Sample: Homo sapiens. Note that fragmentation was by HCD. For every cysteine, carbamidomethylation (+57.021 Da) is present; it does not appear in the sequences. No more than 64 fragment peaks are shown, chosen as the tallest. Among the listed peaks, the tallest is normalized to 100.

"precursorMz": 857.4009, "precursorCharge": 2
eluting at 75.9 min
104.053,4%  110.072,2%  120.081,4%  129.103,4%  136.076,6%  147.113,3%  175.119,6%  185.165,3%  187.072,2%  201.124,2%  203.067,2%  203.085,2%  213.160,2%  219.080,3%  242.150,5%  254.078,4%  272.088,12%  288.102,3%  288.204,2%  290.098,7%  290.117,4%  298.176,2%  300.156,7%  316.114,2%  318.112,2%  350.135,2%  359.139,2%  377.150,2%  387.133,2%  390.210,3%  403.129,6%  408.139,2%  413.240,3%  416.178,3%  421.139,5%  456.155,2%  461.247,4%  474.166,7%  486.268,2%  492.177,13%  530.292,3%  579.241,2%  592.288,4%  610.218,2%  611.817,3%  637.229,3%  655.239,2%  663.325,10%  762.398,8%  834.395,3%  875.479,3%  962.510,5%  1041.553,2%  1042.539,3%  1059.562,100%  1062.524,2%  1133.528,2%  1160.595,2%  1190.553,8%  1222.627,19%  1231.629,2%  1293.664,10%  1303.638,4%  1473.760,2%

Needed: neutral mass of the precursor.
Neutral mass: 1712.787 Da; formula: (m/z − 1.00728) × 2.

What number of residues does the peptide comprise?
Its length is 16 residues.

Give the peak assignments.
175.119 [y1], 390.210 [y3], 461.247 [y4], 592.288 [y5], 663.325 [y6], 762.398 [y7], 875.479 [y8], 962.510 [y9], 1059.562 [y10], 1222.627 [y11], 611.817 [y11(2+)], 1293.664 [y12], 203.067 [b2], 290.098 [b3], 421.139 [b4], 492.177 [b5], 655.239 [b6], 1041.553 [y10-H2O], 1042.539 [y10-NH3], 272.088 [b3-H2O], 403.129 [b4-H2O], 474.166 [b5-H2O], 637.229 [b6-H2O], 185.165 [internal-LV-CO], 201.124 [internal-SL], 203.085 [internal-MA], 213.160 [internal-LV], 219.080 [internal-SM], 290.117 [internal-SMA], 298.176 [internal-PSL], 377.150 [internal-SSMA], 104.053 [imm M], 136.076 [imm Y]

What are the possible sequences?
N[Deamidated]SSMAYPSLVAMASQR
How sure: 0.99
Competing matches: none